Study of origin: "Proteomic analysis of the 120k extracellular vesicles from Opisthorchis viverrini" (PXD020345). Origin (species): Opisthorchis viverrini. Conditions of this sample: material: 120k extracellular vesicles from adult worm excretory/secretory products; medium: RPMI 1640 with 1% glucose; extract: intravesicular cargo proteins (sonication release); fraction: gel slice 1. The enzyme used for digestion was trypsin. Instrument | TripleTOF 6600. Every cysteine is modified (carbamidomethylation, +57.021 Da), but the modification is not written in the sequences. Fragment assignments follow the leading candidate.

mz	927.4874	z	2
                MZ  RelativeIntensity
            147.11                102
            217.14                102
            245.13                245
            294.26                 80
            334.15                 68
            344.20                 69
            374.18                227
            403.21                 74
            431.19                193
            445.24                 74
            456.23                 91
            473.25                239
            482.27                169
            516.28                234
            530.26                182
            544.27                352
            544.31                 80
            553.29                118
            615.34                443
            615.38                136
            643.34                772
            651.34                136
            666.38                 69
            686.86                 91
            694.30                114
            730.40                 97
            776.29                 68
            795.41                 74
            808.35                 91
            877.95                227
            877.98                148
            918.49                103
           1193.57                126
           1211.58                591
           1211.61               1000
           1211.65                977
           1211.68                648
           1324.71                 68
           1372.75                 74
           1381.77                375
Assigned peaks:
147.11  y(1)+
344.20  b(3)+
431.19  internal-PFEG
473.25  b(4)+
482.27  y(4)+
530.26  b(5)+
544.27  internal-PFEGI
553.29  y(5)+
643.34  b(6)+
666.38  y(6)+
795.41  y(7)+
877.95  y(16)++
918.49  prec-H2O++
1211.61  y(11)+
1324.71  y(12)+
1372.75  b(13)+
1381.77  y(13)+
Putative peptide: VPFEGIPTFAEIAAYTK [secure]
Precursor error: -0.5 ppm | Matched intensity: 46% | Backbone bonds with an ion: 10 of 16 | Precursor neutral mass: 1852.960 Da | Stretches of unproven order: P2-F3, P7-A10, A14-T16